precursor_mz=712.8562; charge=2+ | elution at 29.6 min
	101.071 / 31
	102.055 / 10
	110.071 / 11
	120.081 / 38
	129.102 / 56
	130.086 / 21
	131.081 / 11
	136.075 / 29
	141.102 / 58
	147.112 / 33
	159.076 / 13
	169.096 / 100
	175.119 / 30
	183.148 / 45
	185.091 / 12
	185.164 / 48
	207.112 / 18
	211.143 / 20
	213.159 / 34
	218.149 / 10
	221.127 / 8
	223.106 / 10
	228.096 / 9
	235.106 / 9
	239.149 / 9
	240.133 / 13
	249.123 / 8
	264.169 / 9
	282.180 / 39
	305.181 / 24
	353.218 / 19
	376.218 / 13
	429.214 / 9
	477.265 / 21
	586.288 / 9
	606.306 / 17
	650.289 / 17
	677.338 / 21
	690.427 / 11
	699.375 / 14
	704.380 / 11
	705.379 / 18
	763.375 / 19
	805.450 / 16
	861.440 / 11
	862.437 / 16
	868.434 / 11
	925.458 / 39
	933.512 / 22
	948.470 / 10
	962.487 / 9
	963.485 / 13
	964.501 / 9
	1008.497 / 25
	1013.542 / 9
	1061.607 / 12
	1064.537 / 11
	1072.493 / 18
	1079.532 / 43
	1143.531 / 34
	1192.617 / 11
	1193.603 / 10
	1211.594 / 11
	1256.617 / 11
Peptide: APIAM(ox)GYVETASAK 99%
PTMs: oxidation on M5
Formula: C62H101N15O21S
Monoisotopic mass: 1423.7017 Da
Matched intensity: 60%
Backbone bonds with an ion: 13 of 13
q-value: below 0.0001
Protein: Aminomethyltransferase (GDCT, B7S451)
Protein positions: 375-388
Measured neutral mass: 1423.698 Da
Residues the ladder does not order: none
Fragment ions: b2 169.096; a2 141.102; y1-H2O 129.102; int. PI-CO 183.148; y11-CH4SO 1079.532; b3 282.180; y9 925.458; y11 1143.531; y1 147.112; immonium Y 136.075; y10-CH4SO 1008.497; y3 305.181; y1-NH3 130.086; y5 477.265; y13++ 677.338; int. PI 211.143; b4 353.218; y7 705.379; y10 1072.493; y6 606.306; int. AS 159.076; y4 376.218; int. AS-CO 131.081; y12-CH4SO 1192.617; y8 868.434; y12 1256.617; y2 218.149; immonium E 102.055; int. PIAM(ox) 429.214; b3-H2O 264.169

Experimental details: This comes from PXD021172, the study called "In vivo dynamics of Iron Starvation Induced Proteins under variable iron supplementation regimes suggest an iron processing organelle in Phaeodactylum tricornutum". Sample species: Phaeodactylum tricornutum. Experimental condition: material: cells. The protease here was trypsin. Acquisition instrument: Q Exactive Plus.